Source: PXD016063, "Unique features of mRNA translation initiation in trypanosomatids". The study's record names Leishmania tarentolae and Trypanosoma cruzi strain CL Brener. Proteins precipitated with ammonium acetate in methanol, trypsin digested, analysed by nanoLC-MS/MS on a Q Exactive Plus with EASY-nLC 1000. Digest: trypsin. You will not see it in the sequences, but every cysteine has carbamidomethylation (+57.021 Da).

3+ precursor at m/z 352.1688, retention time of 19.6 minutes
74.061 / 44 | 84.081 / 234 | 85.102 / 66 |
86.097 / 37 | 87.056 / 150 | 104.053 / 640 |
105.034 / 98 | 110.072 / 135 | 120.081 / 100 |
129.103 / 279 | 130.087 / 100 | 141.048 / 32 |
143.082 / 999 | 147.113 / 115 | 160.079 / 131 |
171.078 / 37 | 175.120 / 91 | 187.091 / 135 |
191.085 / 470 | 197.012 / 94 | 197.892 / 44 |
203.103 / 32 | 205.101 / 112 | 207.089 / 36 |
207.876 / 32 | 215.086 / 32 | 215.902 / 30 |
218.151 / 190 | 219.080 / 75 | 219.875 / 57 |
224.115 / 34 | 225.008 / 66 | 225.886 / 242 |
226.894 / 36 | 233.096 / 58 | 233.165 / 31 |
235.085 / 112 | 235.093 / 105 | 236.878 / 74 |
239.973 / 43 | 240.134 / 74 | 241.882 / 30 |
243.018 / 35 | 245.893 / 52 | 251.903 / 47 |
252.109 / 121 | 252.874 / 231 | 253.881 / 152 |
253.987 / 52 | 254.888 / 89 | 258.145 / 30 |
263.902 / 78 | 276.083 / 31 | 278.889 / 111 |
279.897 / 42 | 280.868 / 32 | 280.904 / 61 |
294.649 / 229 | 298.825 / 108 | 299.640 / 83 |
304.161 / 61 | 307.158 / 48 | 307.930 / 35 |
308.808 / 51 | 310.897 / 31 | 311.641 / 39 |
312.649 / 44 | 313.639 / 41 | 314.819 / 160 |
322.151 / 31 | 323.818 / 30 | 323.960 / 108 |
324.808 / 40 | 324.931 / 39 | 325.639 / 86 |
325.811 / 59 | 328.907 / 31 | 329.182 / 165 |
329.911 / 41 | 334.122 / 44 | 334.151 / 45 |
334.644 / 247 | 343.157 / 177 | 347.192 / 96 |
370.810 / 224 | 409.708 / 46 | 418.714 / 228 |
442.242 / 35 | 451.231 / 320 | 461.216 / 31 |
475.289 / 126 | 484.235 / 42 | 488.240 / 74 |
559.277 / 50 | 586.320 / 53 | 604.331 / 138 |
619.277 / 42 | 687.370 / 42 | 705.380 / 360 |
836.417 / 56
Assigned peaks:
- y1, 147.113
- y1^2, 74.061
- y2, 218.151
- y3, 347.192
- y4, 475.289
- y5, 604.331
- y6, 705.380
- y7, 836.417
- y7^2, 418.714
- y8^2, 484.235
- b2, 219.080
- y1-H2O, 129.103
- y1-NH3, 130.087
- y3-H2O, 329.182
- y5-H2O, 586.320
- y6-H2O, 687.370
- y7-H2O^2, 409.708
- a2, 191.085
- int(TEKE), 488.240
- immonium K-NH3, 84.081
- immonium M, 104.053
Interpretation: SMMTEKEAK (0.99)
Formula: C42H75N11O16S2; Precursor mass error: +1.0 ppm; Matched intensity: 33%; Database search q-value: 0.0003; Observed mass: 1053.485 Da; Stretches of unproven order: none